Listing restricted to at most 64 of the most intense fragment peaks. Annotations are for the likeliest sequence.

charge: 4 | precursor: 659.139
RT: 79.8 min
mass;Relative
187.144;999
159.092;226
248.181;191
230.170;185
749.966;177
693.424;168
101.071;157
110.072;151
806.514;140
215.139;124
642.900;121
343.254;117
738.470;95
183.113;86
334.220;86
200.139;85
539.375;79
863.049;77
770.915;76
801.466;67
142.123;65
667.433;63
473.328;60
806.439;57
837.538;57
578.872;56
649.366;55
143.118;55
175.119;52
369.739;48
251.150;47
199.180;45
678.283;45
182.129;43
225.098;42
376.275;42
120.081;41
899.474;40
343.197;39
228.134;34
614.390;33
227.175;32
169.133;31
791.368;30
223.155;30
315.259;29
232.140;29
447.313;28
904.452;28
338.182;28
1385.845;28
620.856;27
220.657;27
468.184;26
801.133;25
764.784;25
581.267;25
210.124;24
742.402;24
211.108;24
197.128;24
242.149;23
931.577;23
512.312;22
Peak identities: immonium Q = 101.071, immonium H = 110.072, y1 = 175.119, a2 = 187.144, b2-H2O = 197.128, LI-CO internal = 199.180, QV-CO internal = 200.139, b2 = 215.139, HL-CO internal = 223.155, SH internal = 225.098, LI internal = 227.175, QV internal = 228.134, tag ion = 230.170, y2 = 232.140, IQ internal = 242.149, HL internal = 251.150, SHL internal = 338.182, b3 = 343.197, ENSH internal = 468.184, y9^2+ = 578.872, y10^2+ = 614.390, y11^2+ = 642.900, y12^2+ = 693.424, y13^2+ = 749.966, b21^3+ = 801.466, y14^2+ = 806.514, y15^2+ = 863.049, y16^2+ = 931.577, y12 = 1385.845
Suggested sequence: TIQVENSHLILTGAGALNK[TMT6plex]VLGR
ID confidence: secure, 99%
Not ruled out: none in contention
Modified residues: a TMT 6/10/11-plex tag on K19
Molecular formula: C113[13C]4H202N33[15N]O34
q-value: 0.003
Protein match: Acetyl-CoA carboxylase 1 (Acaca, Q5SWU9)
Taxon: Mus musculus
Residues whose order the peaks leave open: T1-I2, V4-S7, G15-L21

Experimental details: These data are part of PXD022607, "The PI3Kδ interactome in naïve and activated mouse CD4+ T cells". The material is from Mus musculus. Conditions of this sample: material: CD4+ T cell blasts; extract: streptavidin affinity purification; mixed: p110δ-AviTag vs control pull-down, unstimulated vs TCR-stimulated. The digestion used trypsin. Instrument: Q Exactive Plus; fragmentation: HCD.